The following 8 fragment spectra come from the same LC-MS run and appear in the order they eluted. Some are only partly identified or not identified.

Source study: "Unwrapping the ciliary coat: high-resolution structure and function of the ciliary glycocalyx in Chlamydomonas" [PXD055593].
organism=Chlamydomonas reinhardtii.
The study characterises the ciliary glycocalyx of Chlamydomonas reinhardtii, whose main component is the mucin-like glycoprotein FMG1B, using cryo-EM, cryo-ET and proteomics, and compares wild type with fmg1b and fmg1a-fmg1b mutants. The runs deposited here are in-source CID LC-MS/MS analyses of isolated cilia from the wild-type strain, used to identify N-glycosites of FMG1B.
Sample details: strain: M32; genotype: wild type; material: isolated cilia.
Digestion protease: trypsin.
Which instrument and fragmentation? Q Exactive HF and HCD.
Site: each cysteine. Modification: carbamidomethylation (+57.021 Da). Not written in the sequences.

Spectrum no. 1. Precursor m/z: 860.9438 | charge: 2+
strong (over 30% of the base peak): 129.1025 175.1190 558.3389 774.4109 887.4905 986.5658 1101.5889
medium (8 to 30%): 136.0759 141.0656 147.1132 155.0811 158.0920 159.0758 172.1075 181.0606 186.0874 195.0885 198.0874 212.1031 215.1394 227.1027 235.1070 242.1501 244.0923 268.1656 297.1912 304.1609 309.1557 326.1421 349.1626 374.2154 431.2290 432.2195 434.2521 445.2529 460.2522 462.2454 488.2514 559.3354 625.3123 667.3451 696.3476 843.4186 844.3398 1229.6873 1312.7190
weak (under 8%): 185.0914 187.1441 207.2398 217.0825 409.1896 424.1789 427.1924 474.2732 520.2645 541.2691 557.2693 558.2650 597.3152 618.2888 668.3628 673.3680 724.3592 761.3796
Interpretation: GTANM(ox)KDVLTDLAGAAR selected as M+1
Est. probability: 98%
Competing matches: none
Matched peaks: 175.1190 is y1; 374.2154 is y4; 445.2529 is y5; 558.3389 is y6; 673.3680 is y7; 774.4109 is y8; 887.4905 is y9; 986.5658 is y10; 1101.5889 is y11; 1229.6873 is y12; 159.0758 is b2; 158.0920 is y1-NH3; 1312.7190 is y13-CH4SO; 141.0656 is b2-H2O; 212.1031 is b3-H2O; 326.1421 is b4-H2O; 427.1924 is b5-CH4SO; 186.0874 is internal AN; 187.1441 is internal LT-CO; 215.1394 is internal LT; 217.0825 is internal TD; 242.1501 is internal LAG

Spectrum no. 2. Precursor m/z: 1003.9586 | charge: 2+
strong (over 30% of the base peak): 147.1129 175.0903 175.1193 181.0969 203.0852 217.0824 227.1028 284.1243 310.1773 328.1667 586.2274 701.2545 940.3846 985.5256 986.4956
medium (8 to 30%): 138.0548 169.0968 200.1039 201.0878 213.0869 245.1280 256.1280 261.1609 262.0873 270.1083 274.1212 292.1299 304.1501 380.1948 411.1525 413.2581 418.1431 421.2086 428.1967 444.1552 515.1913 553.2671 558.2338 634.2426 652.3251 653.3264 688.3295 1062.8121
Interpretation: AMASELNM(ox)YQAQVNEYK selected as M+1
Est. probability: 70%
Competing matches: none
Matched peaks: 147.1129 is y1; 310.1773 is y2; 553.2671 is y4; 652.3251 is y5; 203.0852 is b2; 274.1212 is b3; 421.2086 is y3-H2O; 175.0903 is a2; 653.3264 is y5 isotope

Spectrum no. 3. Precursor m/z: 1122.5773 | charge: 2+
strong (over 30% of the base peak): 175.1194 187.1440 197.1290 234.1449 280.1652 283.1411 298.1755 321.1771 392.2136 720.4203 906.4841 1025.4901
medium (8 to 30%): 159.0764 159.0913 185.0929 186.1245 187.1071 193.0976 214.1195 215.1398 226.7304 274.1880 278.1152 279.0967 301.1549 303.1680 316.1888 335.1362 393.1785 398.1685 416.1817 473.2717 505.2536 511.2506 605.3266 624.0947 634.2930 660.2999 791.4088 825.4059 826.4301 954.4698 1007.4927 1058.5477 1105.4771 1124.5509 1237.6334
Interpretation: LTTLN(deam)GKDYLVAEGYNVASSK
Est. probability: 90%
Competing matches: none
Matched peaks: 234.1449 is y2; 321.1771 is y3; 392.2136 is y4; 605.3266 is y6; 825.4059 is y8; 954.4698 is y9; 1025.4901 is y10; 1124.5509 is y11; 1237.6334 is y12; 215.1398 is b2; 316.1888 is b3; 1007.4927 is b9; 303.1680 is y3-H2O; 473.2717 is y5-H2O; 197.1290 is b2-H2O; 298.1755 is b3-H2O; 826.4301 is b8-H2O; 187.1440 is a2; 159.0764 is internal AS; 186.1245 is internal GK; 214.1195 is internal NV; 278.1152 is internal YN; 279.0967 is internal DY; 335.1362 is internal GYN

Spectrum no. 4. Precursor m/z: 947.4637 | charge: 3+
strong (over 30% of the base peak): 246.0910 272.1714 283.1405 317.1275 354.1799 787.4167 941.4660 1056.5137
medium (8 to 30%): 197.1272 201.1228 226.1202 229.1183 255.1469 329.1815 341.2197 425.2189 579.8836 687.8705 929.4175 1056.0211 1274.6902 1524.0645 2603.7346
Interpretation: MNAALDLSAAPGQAAAAAADVGDGGSTGRPR selected as M+1
Est. probability: 60%
Competing matches: none
Matched peaks: 272.1714 is y2; 787.4167 is y8; 941.4660 is y21++; 1056.0211 is y24++; 246.0910 is b2; 317.1275 is b3; 255.1469 is y2-NH3; 201.1228 is internal LS; 226.1202 is internal APG; 229.1183 is internal LD; 283.1405 is internal PGQ; 354.1799 is internal APGQ; 1056.5137 is y24++ isotope

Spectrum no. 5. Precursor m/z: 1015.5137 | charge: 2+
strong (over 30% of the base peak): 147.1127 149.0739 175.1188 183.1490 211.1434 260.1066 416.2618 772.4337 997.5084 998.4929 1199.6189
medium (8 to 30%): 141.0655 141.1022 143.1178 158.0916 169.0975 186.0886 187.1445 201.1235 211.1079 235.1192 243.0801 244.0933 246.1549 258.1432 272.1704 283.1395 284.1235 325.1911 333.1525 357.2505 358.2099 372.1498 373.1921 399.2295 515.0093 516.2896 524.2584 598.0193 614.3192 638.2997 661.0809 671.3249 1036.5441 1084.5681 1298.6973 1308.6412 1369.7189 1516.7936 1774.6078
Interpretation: SGSPANFAVYTALLNPHDR
Est. probability: 90%
Competing matches: none
Matched peaks: 175.1188 is y1; 524.2584 is y4; 638.2997 is y5; 1036.5441 is y9; 1199.6189 is y10; 1298.6973 is y11; 1369.7189 is y12; 1516.7936 is y13; 158.0916 is y1-NH3; 283.1395 is internal PAN

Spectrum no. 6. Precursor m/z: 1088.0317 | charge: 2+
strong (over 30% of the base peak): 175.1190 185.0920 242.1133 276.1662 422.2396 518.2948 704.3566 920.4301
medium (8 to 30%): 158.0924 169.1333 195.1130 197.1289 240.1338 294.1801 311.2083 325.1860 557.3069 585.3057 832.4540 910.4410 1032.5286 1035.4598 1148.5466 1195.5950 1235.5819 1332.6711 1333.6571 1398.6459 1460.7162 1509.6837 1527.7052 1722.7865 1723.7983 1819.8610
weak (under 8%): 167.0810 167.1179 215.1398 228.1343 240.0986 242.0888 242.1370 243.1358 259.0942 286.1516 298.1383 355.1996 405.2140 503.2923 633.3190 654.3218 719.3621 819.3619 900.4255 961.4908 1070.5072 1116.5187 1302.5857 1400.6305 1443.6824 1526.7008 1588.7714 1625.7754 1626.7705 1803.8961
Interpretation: GSIEEAQQHYAELSESIQR
Est. probability: 99%
Competing matches: none
Matched peaks: 175.1190 is y1; 503.2923 is y4; 719.3621 is y6; 832.4540 is y7; 961.4908 is y8; 1032.5286 is y9; 1195.5950 is y10; 1332.6711 is y11; 1460.7162 is y12; 1588.7714 is y13; 158.0924 is y1-NH3; 286.1516 is y2-NH3; 1443.6824 is y12-NH3; 240.1338 is b3-H2O

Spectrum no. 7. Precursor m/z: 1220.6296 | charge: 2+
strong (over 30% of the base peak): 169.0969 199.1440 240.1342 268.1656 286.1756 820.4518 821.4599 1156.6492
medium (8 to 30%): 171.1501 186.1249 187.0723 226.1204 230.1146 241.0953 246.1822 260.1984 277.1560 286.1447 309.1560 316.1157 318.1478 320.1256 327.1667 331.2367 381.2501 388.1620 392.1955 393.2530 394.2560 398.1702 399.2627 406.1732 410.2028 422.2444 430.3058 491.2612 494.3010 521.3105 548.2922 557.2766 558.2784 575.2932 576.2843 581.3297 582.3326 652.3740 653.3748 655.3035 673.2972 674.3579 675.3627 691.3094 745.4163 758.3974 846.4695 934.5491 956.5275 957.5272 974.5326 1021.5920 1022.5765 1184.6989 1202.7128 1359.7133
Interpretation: IGGGSFGDIYLGTNIQTGEEVAIK selected as M+1
Est. probability: 90%
Competing matches: none
Matched peaks: 260.1984 is y2; 331.2367 is y3; 430.3058 is y4; 745.4163 is y7; 846.4695 is y8; 974.5326 is y9; 1359.7133 is y13; 576.2843 is b7; 691.3094 is b8; 558.2784 is b7-H2O; 673.2972 is b8-H2O

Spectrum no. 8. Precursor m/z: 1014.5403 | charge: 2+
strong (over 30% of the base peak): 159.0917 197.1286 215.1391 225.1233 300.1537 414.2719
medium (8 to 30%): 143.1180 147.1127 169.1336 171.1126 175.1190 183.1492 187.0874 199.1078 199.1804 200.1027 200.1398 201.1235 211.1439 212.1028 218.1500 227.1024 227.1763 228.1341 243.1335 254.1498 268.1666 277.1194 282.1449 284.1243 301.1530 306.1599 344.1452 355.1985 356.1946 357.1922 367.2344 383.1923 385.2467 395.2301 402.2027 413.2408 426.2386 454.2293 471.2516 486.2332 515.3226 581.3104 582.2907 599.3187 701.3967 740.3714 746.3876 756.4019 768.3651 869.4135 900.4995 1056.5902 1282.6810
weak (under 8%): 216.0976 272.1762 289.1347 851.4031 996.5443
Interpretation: EIGLWFPEGVAQWTPVAK
Est. probability: 99%
Competing matches: none
Matched peaks: 147.1127 is y1; 218.1500 is y2; 414.2719 is y4; 515.3226 is y5; 701.3967 is y6; 900.4995 is y8; 1056.5902 is y10; 1282.6810 is y12; 243.1335 is b2; 300.1537 is b3; 413.2408 is b4; 599.3187 is b5; 746.3876 is b6; 200.1398 is y2-H2O; 201.1235 is y2-NH3; 225.1233 is b2-H2O; 282.1449 is b3-H2O; 395.2301 is b4-H2O; 581.3104 is b5-H2O; 215.1391 is a2; 385.2467 is a4; 143.1180 is internal IG-CO; 169.1336 is internal PV-CO; 171.1126 is internal IG; 197.1286 is internal PV; 199.1078 is internal TP; 200.1027 is internal AQ; 227.1024 is internal PE; 228.1341 is internal GVA; 268.1666 is internal PVA; 284.1243 is internal PEG; 356.1946 is internal GVAQ; 357.1922 is internal GLW; 383.1923 is internal PEGV; 454.2293 is internal PEGVA; 582.2907 is internal PEGVAQ; 159.0917 is imm(W)